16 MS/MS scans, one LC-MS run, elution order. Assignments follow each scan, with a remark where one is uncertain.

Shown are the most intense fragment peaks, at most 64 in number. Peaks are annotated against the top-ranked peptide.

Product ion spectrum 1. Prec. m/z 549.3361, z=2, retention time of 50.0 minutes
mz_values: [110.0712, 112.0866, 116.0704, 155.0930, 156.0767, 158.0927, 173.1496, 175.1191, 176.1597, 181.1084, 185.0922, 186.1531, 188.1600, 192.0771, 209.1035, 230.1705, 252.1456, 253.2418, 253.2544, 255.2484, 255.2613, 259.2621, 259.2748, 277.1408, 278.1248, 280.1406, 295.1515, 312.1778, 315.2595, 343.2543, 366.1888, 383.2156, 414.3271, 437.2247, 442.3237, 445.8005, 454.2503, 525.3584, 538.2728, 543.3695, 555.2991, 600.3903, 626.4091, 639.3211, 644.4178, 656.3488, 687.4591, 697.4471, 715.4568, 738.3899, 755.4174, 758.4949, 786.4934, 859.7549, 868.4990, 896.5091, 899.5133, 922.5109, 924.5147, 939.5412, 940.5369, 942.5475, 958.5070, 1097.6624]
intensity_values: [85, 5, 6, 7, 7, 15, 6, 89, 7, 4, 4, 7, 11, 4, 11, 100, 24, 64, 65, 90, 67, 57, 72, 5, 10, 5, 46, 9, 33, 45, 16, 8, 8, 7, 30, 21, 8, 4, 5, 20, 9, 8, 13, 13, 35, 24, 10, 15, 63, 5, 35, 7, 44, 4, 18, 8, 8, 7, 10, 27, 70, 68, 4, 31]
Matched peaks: imm. H 110.0712, imm. R-NH3 112.0866, y1-NH3 158.0927, y1 175.1191, AH-CO internal 181.1084, AH internal 209.1035, whole tag 230.1705, AAH internal 280.1406, y2-NH3 295.1515, y2 312.1778, a1 315.2595, b1 343.2543, y3-NH3 366.1888, y3 383.2156, a2 414.3271, y4-NH3 437.2247, b2 442.3237, y4 454.2503, b3-H2O 525.3584, y5-NH3 538.2728, b3 543.3695, y5 555.2991, b4-H2O 626.4091, y6-NH3 639.3211, b4 644.4178, y6 656.3488, a5 687.4591, b5-H2O 697.4471, b5 715.4568, y7-NH3 738.3899, y7 755.4174, a6 758.4949, b6 786.4934, precursor 1097.6624
Ranking: {"(+229.16)-LVTTAAHR": "very high"}
Chemical formula: C45[13C]4H85N14[15N]O13
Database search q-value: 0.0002
Taxon: Mytilus galloprovincialis

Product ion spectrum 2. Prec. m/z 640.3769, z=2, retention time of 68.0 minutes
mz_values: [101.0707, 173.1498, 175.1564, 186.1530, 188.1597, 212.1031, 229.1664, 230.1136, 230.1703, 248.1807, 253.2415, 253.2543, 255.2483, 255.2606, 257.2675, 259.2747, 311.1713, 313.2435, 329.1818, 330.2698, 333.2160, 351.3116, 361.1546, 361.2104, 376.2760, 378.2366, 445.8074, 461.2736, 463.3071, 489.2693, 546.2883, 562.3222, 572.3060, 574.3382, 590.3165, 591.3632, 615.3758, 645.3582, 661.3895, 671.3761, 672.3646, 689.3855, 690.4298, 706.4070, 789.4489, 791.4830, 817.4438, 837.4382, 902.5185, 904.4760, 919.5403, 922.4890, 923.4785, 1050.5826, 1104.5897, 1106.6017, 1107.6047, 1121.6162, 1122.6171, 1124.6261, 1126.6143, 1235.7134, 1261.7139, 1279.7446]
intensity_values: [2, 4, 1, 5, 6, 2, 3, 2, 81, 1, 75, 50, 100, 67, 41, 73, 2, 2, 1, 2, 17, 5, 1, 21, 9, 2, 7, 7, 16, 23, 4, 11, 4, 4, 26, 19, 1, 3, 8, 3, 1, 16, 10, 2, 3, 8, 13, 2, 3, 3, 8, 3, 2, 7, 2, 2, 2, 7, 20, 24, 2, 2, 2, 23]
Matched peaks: imm. Q 101.0707, whole tag 230.1703, QTV-H2O internal 311.1713, QTV internal 329.1818, a1 333.2160, b1 361.2104, y1 376.2760, a2 461.2736, y2 463.3071, b2 489.2693, a3 562.3222, b3-H2O 572.3060, y3-NH3 574.3382, b3 590.3165, y3 591.3632, a4 661.3895, b4-H2O 671.3761, b4-NH3 672.3646, b4 689.3855, y4 690.4298, a5 789.4489, y5 791.4830, b5 817.4438, y6-NH3 902.5185, b6 904.4760, y6 919.5403, precursor 1279.7446
Ranking: {"(+229.16)-MQTVQSK(+229.16)": "very high"}
Chemical formula: C49[13C]8H100N12[15N]2O16S
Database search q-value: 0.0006

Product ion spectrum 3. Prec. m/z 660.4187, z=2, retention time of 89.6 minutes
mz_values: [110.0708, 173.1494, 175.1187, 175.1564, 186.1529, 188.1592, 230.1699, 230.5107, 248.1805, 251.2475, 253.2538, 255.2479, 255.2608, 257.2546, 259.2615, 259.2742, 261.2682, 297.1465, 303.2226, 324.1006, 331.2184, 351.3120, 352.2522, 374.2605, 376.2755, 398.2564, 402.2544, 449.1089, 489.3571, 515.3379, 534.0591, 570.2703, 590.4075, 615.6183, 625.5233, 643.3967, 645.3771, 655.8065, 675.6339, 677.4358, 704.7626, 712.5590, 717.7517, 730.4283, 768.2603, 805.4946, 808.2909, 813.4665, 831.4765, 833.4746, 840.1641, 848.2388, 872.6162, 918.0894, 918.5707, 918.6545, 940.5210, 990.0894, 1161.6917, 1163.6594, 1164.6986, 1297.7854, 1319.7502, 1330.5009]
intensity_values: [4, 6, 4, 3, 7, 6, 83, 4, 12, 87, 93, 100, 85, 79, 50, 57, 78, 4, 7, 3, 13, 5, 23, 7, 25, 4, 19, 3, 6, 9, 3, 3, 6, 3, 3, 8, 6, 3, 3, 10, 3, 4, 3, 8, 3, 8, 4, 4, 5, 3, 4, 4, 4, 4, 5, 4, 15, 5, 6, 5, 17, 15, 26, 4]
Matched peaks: whole tag 230.1699, a1 303.2226, b1 331.2184, a2 374.2605, y1 376.2755, b2 402.2544, y2 489.3571, b3 515.3379, y3 590.4075, b4 643.3967, y4 677.4358, b5 730.4283, y5 805.4946, b6-H2O 813.4665, b6 831.4765
Ranking: {"(+229.16)-TALQSTLK(+229.16)": "high"}
Chemical formula: C53[13C]8H108N12[15N]2O17
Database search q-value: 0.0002
Taxon: Mytilus galloprovincialis

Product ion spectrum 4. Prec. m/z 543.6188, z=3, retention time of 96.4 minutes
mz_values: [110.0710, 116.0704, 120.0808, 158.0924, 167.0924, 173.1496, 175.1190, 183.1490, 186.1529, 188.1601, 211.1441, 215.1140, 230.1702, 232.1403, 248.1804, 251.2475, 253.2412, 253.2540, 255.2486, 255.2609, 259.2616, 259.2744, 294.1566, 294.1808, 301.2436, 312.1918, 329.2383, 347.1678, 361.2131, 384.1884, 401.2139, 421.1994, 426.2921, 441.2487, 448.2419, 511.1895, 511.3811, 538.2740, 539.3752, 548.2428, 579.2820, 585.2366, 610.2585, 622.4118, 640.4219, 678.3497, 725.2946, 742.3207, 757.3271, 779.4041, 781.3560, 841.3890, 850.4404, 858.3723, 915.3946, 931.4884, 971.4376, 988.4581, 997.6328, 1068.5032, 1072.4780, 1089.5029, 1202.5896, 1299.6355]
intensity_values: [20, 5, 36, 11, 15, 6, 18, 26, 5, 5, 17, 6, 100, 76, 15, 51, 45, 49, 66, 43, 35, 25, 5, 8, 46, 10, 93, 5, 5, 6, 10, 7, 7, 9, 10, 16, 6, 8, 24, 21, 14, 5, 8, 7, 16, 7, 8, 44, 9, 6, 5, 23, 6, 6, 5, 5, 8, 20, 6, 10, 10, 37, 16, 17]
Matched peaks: imm. H 110.0710, y1-NH3 158.0924, y1 175.1190, whole tag 230.1702, b1 361.2131, y3-NH3 384.1884, y3 401.2139, b2 448.2419, y4 538.2740, b3 579.2820, b4 678.3497, b5 779.4041, b6 850.4404
Ranking: {"(+229.16)-MSMVTALQHPER": "high"}
Chemical formula: C66[13C]4H118N19[15N]O20S2
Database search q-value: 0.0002
Taxon: Mytilus galloprovincialis

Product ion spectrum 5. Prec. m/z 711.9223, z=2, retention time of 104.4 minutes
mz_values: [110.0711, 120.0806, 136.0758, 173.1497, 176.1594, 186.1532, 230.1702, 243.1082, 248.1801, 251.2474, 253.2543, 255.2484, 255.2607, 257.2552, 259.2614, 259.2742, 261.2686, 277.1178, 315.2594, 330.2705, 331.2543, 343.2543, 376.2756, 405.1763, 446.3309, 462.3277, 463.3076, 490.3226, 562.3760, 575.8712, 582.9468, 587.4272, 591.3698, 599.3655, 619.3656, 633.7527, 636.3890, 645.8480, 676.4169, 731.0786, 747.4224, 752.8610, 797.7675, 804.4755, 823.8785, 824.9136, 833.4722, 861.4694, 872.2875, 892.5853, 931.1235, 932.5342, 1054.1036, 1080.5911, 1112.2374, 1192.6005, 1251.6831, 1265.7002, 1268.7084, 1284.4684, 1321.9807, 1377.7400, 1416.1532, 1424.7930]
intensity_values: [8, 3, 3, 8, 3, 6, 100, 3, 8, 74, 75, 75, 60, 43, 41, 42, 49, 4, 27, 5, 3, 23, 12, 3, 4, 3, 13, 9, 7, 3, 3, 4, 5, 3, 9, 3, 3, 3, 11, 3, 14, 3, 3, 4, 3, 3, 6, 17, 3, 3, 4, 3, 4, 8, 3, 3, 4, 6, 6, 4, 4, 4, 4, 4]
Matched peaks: imm. F 120.0806, whole tag 230.1702, a1 315.2594, b1 343.2543, y1 376.2756, a2 462.3277, y2 463.3076, b2 490.3226, y3 562.3760, a3 591.3698, b3 619.3656, y4 676.4169, b4 747.4224, y5 804.4755, a5 833.4722, b5 861.4694, y7 1080.5911
Ranking: {"(+229.16)-LFEQNVSK(+229.16)": "very high"}
Chemical formula: C59[13C]8H109N13[15N]2O18
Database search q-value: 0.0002
Taxon: Mytilus galloprovincialis

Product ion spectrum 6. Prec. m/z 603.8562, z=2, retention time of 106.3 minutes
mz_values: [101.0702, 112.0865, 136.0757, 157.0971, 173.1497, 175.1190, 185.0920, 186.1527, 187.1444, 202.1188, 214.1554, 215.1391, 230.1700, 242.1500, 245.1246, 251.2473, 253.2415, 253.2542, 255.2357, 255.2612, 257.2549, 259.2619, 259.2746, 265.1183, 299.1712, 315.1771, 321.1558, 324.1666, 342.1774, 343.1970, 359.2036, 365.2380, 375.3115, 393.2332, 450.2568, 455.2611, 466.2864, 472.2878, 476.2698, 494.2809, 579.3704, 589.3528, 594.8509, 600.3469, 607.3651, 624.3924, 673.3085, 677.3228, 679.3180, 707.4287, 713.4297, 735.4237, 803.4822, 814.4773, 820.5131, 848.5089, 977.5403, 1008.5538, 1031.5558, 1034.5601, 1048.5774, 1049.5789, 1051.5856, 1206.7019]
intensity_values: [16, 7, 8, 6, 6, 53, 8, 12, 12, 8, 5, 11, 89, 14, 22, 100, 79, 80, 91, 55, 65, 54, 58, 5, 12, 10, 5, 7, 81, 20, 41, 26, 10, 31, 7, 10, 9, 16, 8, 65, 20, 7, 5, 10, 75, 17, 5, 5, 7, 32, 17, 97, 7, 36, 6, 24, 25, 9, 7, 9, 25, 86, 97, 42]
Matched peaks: imm. Q 101.0702, imm. R-NH3 112.0865, imm. Y 136.0757, y1 175.1190, whole tag 230.1700, y2-NH3 245.1246, y3-NH3 342.1774, TLQ internal 343.1970, y3 359.2036, a1 365.2380, b1 393.2332, y4-NH3 455.2611, a2 466.2864, y4 472.2878, b2-H2O 476.2698, b2 494.2809, a3 579.3704, b3-H2O 589.3528, precursor-H2O^2+ 594.8509, y5 600.3469, b3 607.3651, a4 707.4287, y6 713.4297, b4 735.4237, y7 814.4773, a5 820.5131, b5 848.5089, precursor 1206.7019
Ranking: {"(+229.16)-YTLQLPSR": "very high"}
Chemical formula: C52[13C]4H92N13[15N]O15
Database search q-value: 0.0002

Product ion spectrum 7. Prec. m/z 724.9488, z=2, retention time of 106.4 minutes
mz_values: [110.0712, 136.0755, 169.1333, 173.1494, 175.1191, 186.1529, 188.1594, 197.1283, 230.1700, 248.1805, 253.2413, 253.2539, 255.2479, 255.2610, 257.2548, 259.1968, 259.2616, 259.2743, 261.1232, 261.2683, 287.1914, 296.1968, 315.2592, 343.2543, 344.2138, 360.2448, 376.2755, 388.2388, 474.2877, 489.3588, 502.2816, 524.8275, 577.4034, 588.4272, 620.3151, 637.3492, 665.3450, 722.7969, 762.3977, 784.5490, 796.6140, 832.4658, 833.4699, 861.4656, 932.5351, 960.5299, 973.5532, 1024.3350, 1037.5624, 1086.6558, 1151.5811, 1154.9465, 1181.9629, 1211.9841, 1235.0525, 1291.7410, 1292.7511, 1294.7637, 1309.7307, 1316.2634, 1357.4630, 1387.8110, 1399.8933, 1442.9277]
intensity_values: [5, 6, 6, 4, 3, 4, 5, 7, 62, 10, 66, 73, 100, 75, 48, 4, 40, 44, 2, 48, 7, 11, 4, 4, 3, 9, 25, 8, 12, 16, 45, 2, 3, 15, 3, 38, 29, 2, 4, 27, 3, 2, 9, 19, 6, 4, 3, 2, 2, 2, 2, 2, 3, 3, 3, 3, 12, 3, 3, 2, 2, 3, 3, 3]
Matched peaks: imm. Y 136.0755, whole tag 230.1700, a1 259.1968, b1 287.1914, PVV internal 296.1968, a2 360.2448, y1 376.2755, b2 388.2388, a3 474.2877, y2 489.3588, b3 502.2816, y3 588.4272, a4 637.3492, b4 665.3450, b5 762.3977, y5 784.5490, a6 833.4699, b6 861.4656, a7 932.5351, b7 960.5299
Ranking: {"(+229.16)-GTNYPVVLK(+229.16)": "very high"}
Chemical formula: C62[13C]8H115N13[15N]2O17
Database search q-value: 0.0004
Taxon: Mytilus galloprovincialis

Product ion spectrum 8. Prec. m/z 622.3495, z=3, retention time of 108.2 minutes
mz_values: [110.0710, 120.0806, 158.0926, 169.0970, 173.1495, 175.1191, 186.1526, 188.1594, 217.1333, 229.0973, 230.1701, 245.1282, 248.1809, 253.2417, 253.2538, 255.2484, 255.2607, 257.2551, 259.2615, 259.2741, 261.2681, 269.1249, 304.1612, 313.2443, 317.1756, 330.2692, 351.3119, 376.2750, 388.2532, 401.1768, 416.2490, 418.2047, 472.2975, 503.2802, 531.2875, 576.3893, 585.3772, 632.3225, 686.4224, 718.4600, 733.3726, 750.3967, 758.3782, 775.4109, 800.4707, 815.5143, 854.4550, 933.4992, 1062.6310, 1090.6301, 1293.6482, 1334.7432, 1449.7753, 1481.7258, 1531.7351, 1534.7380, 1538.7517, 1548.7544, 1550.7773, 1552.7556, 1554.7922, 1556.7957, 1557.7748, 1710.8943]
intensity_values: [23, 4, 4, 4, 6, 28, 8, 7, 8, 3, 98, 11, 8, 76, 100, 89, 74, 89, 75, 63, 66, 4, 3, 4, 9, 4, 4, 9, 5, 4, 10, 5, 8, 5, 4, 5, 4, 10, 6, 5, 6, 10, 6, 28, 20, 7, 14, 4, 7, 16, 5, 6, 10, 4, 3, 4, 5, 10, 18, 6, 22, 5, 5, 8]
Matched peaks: imm. F 120.0806, y1-NH3 158.0926, y1 175.1191, whole tag 230.1701, y2 304.1612, a1 388.2532, y3-NH3 401.1768, b1 416.2490, y3 418.2047, b2 503.2802, y4 531.2875, b3 632.3225, b4 733.3726, y6-NH3 758.3782, y6 775.4109, a5 1062.6310, b5 1090.6301, b7 1334.7432, y10 1449.7753
Ranking: {"(+229.16)-WSETK(+229.16)PFLNER": "high"}
Chemical formula: C80[13C]8H135N19[15N]2O23
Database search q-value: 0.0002
Taxon: Mytilus galloprovincialis

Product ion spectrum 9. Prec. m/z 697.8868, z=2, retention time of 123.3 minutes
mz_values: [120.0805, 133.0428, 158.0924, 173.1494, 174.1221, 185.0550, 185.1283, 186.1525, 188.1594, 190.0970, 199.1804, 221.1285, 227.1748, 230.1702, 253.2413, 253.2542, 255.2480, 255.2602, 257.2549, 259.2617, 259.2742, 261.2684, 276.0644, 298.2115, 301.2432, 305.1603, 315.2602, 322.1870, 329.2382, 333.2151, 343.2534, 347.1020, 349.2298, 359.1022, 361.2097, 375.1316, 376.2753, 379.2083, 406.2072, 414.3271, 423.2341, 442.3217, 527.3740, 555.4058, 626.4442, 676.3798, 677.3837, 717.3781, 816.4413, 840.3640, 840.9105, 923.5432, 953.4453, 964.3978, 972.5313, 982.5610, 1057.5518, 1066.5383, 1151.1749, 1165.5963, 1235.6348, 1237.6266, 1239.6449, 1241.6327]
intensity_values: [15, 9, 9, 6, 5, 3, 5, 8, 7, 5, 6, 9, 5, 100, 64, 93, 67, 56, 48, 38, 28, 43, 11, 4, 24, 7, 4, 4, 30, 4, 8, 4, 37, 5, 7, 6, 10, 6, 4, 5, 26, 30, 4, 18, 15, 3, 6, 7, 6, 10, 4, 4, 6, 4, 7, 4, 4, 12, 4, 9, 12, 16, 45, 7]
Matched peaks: imm. F 120.0805, imm. C(cam) 133.0428, y1-NH3 158.0924, whole tag 230.1702, LIA internal 298.2115, a1 301.2432, y2-NH3 305.1603, y2 322.1870, b1 329.2382, AC(+57.02)D internal 347.1020, y3-NH3 406.2072, a2 414.3271, y3 423.2341, b2 442.3217, b3 555.4058, b4 626.4442, y7 840.3640, y8 953.4453, b7 972.5313, y9 1066.5383
Ranking: {"(+229.16)-VLIAAC(+57.02)DTFR": "very high"}
Chemical formula: C59[13C]4H104N15[15N]O17S
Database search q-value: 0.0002
Taxon: Mytilus galloprovincialis

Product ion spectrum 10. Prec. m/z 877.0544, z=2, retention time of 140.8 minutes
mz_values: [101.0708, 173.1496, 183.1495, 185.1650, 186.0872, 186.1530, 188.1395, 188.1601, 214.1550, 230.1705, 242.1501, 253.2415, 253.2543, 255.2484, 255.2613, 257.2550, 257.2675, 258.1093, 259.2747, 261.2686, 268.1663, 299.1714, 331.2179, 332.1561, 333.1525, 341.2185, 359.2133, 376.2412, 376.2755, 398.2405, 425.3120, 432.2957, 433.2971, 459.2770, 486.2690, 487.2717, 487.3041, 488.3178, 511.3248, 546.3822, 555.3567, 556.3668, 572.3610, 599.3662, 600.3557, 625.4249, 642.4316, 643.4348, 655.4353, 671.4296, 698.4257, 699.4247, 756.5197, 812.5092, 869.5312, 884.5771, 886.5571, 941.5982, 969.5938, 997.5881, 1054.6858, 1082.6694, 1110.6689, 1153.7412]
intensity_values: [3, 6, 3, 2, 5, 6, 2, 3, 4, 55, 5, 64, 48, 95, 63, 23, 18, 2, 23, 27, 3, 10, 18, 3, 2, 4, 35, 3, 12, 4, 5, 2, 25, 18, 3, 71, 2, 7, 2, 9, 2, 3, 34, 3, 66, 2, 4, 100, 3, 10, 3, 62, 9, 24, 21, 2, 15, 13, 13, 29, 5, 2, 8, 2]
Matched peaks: imm. Q 101.0708, GQ internal 186.0872, QI-CO internal 214.1550, whole tag 230.1705, QI internal 242.1501, PLG internal 268.1663, IGQ internal 299.1714, a1 331.2179, QIV internal 341.2185, b1 359.2133, y1 376.2755, VIGQ internal 398.2405, y2 433.2971, a2 459.2770, b2 487.2717, y3 546.3822, a3 572.3610, b3 600.3557, y4-H2O 625.4249, y4 643.4348, a4 671.4296, b4 699.4247, y5 756.5197, b5 812.5092, b6 869.5312, y6 884.5771, y7 941.5982, a7 969.5938, b7 997.5881, y8 1054.6858, b8 1110.6689, y9 1153.7412
Ranking: {"(+229.16)-EQIVIGQIPLGK(+229.16)": "very high"}
Chemical formula: C75[13C]8H143N17[15N]2O21
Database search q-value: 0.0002
Taxon: Mytilus galloprovincialis

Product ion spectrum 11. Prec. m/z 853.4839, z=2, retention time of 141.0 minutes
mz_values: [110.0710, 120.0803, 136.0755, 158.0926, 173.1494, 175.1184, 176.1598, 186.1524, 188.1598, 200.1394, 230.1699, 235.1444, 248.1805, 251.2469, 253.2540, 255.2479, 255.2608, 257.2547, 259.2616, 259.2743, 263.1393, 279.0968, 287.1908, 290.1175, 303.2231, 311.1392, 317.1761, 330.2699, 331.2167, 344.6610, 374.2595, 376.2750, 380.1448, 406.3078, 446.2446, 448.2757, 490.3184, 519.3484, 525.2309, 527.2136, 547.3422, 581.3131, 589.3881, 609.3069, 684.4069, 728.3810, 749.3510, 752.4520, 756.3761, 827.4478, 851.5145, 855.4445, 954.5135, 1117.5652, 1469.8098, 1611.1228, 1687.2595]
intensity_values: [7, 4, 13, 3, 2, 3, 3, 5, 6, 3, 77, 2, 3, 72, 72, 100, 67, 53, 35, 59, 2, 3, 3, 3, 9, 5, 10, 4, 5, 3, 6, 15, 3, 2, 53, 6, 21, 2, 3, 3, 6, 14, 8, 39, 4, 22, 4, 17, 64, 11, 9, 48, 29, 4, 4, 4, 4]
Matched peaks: imm. F 120.0803, imm. Y 136.0755, whole tag 230.1699, a1 303.2231, b1 331.2167, y1 376.2750, b2 446.2446, y2 490.3184, DYFV internal 525.2309, a3 581.3131, y3 589.3881, b3 609.3069, a4 728.3810, y4 752.4520, b4 756.3761, a5 827.4478, y5 851.5145, b5 855.4445, b6 954.5135
Ranking: {"(+229.16)-TDYFVVYVNK(+229.16)": "very high"}
Chemical formula: C76[13C]8H126N14[15N]2O21
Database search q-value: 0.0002
Taxon: Mytilus galloprovincialis

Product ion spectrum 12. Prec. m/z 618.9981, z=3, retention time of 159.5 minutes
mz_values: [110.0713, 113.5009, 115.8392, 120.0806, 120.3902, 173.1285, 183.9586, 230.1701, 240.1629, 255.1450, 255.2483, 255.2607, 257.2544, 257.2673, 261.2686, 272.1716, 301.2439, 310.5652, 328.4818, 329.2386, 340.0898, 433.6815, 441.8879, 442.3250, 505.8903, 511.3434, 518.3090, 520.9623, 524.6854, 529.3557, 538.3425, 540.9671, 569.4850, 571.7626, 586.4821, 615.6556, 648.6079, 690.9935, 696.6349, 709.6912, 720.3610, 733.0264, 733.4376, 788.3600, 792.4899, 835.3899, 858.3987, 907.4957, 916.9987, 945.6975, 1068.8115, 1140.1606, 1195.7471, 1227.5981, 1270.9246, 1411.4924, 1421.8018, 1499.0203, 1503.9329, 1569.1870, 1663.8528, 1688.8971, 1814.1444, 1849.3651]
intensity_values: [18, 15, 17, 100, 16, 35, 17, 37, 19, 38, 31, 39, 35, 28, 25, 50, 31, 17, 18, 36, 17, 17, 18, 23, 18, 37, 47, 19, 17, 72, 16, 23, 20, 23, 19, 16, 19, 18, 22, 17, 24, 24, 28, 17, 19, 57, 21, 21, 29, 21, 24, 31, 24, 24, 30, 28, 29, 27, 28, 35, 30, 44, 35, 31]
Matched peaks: imm. F 120.0806, whole tag 230.1701, y2-NH3 255.1450, y2 272.1716, a1 301.2439, b1 329.2386, b2 442.3250, b3-H2O 511.3434, y4 518.3090, b3 529.3557, y6 720.3610, b5 733.4376, y7 835.3899, b7 907.4957
Ranking: {"(+229.16)-VISFGSSLDSDFVPR": "very high"}
Chemical formula: C81[13C]4H132N19[15N]O26
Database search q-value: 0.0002
Taxon: Mytilus galloprovincialis

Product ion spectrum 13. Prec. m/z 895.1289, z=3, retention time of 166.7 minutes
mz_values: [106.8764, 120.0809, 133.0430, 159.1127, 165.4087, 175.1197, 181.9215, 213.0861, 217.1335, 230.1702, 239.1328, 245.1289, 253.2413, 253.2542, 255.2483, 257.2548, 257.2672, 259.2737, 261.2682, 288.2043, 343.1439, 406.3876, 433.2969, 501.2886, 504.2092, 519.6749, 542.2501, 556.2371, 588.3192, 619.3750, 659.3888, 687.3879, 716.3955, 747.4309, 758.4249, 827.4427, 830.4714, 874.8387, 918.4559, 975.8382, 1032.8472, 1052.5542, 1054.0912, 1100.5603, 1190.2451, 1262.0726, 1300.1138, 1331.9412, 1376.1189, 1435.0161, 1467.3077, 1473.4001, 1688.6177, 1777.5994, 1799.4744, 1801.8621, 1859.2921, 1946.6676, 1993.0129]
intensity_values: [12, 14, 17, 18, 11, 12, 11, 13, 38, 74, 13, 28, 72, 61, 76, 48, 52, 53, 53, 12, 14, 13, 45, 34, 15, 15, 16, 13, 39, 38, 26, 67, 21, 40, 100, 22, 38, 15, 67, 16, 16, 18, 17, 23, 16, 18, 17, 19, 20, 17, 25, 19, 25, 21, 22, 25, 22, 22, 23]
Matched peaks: imm. F 120.0809, imm. C(cam) 133.0430, whole tag 230.1702, y2 433.2969, b3 501.2886, b4 588.3192, y3 619.3750, a5 659.3888, b5 687.3879, y5 747.4309, b6 758.4249, y6-CH4SO 830.4714, b7 918.4559, b9-H2O 1100.5603
Ranking: {"(+229.16)-GVDSVAC(+57.02)ISVNDPFVM(+15.99)GAWGK(+229.16)": "high"}
Chemical formula: C113[13C]8H189N27[15N]2O35S2
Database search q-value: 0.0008
Taxon: Mytilus galloprovincialis

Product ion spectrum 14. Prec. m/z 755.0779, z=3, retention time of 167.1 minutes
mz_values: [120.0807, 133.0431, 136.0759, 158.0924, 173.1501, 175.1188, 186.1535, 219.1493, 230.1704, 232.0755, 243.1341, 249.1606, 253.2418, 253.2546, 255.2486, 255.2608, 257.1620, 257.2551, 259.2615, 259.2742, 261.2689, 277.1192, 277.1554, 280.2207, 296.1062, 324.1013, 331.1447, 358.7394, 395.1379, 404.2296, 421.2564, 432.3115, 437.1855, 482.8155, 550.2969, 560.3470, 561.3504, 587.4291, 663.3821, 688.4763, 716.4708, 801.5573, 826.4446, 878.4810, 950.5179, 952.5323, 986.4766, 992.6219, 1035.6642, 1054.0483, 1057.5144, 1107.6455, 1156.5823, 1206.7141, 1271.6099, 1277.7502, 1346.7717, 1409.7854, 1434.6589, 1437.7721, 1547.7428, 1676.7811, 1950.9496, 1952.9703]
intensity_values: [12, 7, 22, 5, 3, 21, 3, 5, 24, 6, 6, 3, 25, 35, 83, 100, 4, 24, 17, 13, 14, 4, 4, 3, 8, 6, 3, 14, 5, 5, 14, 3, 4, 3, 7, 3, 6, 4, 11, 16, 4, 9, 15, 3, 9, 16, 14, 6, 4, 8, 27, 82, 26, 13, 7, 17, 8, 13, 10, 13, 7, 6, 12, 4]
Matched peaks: imm. F 120.0807, imm. Y 136.0759, y1-NH3 158.0924, y1 175.1188, whole tag 230.1704, b2^2+ 358.7394, b1 587.4291, a2 688.4763, b2 716.4708, a3 801.5573, b4 992.6219, y10 1271.6099, y11 1434.6589, y12 1547.7428, y13 1676.7811
Ranking: {"(+229.16)-K(+229.16)EIYINYMSQFVNR": "high"}
Chemical formula: C98[13C]8H165N23[15N]2O27S
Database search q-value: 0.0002
Taxon: Mytilus galloprovincialis

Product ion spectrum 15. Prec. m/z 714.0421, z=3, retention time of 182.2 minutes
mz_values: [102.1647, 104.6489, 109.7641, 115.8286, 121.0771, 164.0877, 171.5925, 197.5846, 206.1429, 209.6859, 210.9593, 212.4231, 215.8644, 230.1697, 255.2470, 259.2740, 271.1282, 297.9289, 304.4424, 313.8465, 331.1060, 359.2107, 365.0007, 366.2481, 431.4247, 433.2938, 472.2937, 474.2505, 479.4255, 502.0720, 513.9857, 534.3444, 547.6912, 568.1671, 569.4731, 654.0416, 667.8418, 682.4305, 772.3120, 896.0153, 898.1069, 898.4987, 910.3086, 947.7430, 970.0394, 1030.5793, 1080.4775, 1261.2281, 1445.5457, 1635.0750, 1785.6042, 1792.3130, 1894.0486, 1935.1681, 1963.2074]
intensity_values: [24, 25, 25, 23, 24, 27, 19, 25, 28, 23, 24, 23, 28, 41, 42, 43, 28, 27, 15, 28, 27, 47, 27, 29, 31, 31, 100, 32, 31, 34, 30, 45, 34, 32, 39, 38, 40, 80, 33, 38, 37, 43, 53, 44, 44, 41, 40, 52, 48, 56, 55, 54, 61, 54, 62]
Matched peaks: whole tag 230.1697, b1 359.2107, y2 433.2938, b2 472.2937, y3 534.3444, b4 682.4305, b6 898.4987
Ranking: {"(+229.16)-ELPITDAMDMM(+15.99)LTGK(+229.16)": "low", "(+229.16)-ELPITDAMDM(+15.99)MLTGK(+229.16)": "very low", "(+229.16)-ELPITDAM(+15.99)DMMLTGK(+229.16)": "very low"}
Taxon: Mytilus galloprovincialis

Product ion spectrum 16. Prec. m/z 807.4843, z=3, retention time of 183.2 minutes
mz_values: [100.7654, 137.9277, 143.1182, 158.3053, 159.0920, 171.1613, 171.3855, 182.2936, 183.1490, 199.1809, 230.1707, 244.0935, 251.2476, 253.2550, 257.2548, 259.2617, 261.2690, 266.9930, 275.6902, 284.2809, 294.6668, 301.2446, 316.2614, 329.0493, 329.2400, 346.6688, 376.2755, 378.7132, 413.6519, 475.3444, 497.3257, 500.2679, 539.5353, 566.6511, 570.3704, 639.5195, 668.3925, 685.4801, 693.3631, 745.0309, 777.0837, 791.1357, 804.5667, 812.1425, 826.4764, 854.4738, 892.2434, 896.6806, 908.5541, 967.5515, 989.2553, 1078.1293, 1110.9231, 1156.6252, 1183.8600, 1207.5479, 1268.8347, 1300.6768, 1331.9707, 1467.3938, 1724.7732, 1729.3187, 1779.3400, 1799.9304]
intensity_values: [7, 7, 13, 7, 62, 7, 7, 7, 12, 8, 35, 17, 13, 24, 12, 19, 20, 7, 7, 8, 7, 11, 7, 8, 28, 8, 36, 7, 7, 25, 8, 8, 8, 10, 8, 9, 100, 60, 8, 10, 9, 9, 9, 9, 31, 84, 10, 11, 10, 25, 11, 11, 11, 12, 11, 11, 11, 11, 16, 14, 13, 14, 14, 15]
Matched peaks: imm. W 159.0920, whole tag 230.1707, DQ internal 244.0935, a1 301.2446, b1 329.2400, y1 376.2755, y2 475.3444, b3 497.3257, b5 668.3925, y4 685.4801, a6 826.4764, b6 854.4738, b7 967.5515
Ranking: {"(+229.16)-VPAGNWILIEGIDQPIVK(+229.16)": "high"}
Chemical formula: C108[13C]8H188N24[15N]2O29
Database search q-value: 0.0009
Taxon: Mytilus galloprovincialis

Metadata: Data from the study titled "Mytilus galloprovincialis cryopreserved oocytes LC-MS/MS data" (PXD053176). Species: Mytilus galloprovincialis. Experimental condition: material: oocytes; multiplexed conditions: seawater control, DMSO 1.5 M, ethylene glycol 1.5 M, each cryoprotectant with flash freezing or monitored slow freezing; fraction: 6. Proteins were cut into peptides with trypsin. Data were collected on LTQ Orbitrap Elite.